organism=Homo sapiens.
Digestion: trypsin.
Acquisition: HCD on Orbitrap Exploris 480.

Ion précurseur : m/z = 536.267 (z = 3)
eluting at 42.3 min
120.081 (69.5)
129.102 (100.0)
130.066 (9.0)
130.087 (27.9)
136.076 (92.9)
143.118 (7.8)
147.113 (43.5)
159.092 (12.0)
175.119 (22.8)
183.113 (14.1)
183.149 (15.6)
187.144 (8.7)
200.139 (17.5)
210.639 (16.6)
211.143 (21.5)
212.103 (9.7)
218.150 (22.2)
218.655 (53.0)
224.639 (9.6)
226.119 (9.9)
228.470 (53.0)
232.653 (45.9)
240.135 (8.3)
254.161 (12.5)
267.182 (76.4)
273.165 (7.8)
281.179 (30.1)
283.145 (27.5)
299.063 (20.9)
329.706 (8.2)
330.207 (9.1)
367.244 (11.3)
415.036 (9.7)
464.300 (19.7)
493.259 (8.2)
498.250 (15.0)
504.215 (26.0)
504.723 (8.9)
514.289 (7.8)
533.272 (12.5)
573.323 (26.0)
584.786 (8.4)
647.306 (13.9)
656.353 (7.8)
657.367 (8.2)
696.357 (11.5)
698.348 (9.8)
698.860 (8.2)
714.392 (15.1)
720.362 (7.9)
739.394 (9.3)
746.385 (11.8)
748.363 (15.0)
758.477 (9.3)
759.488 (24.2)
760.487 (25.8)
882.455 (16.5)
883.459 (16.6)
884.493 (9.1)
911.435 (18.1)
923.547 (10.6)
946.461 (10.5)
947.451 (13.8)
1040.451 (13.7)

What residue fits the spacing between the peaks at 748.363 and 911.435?
It works out to 163.072, which fits tyrosine (Y) (residue mass 163.063).

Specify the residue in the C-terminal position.
Lysine, symbol K.

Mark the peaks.
mz,ion
147.113,y1 +K
218.150,y2 +A
533.272,y4 +WE
748.363,y6 +TN
911.435,y7 +Y
584.786,y9 2+ +KE
698.348,y11 2+ +LN
498.250,y12 3+ +P
212.103,b3 +GGP
129.102,y1-H2O
130.087,y1-NH3
200.139,y2-H2O
136.076,immonium Y
159.092,immonium W

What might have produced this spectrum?
GGPLNKEYTNWEAK
Est. probability: 99%
Likely also present: LPRPPPPEM(+15.99)PESLK, charge 3, m/z 535.29; its peaks: b2 211.143, b3 367.244, b4 464.300, y5 573.323, y6 720.362, y8 946.461